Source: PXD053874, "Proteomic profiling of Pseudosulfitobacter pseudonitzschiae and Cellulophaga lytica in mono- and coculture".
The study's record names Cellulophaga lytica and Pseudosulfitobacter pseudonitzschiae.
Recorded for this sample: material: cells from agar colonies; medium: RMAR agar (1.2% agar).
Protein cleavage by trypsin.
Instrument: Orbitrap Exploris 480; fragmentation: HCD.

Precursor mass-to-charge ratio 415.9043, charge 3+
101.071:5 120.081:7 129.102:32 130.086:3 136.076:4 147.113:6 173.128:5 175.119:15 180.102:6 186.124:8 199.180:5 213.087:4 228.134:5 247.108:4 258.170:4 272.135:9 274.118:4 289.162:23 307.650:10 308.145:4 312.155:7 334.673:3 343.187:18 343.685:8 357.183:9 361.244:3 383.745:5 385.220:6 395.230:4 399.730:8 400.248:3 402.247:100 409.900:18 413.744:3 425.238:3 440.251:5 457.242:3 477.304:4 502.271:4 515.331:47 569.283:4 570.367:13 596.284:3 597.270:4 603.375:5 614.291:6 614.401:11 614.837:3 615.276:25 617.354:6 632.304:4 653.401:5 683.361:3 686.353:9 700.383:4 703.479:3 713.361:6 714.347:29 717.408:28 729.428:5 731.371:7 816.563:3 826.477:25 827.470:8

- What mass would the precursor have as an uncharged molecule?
  Take the m/z, subtract 1.00728, multiply what remains by 3, and you get 1244.691 Da.

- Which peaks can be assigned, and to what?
  y1 = 175.119; y2 = 289.162; y3 = 402.247; y4 = 515.331; y4++ = 258.170; y5 = 614.401; y6 = 729.428; y7 = 826.477; y7++ = 413.744; b5 = 632.304; b6 = 731.371; y2-NH3 = 272.135; y3-NH3 = 385.220; b2-H2O = 274.118; b5-H2O = 614.291; b5-NH3 = 615.276; b5-H2O++ = 307.650; b5-NH3++ = 308.145; b6-H2O = 713.361; b6-NH3 = 714.347; b6-H2O++ = 357.183; a1 = 101.071; precursor-H2O+++ = 409.900; PD internal = 213.087; IN internal = 228.134; PDV internal = 312.155; PDVI internal = 425.238; KPDV internal = 440.251; imm(Y) = 136.076

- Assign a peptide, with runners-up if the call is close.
  QYKPDVIINR
Estimated confidence: 0.99

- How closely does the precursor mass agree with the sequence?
  The calculated m/z comes out at 415.9032, for an error of +2.7 ppm.

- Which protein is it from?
  LmbE family protein (Celly_3156, F0RE18, Cellulophaga lytica), residues 148 to 157.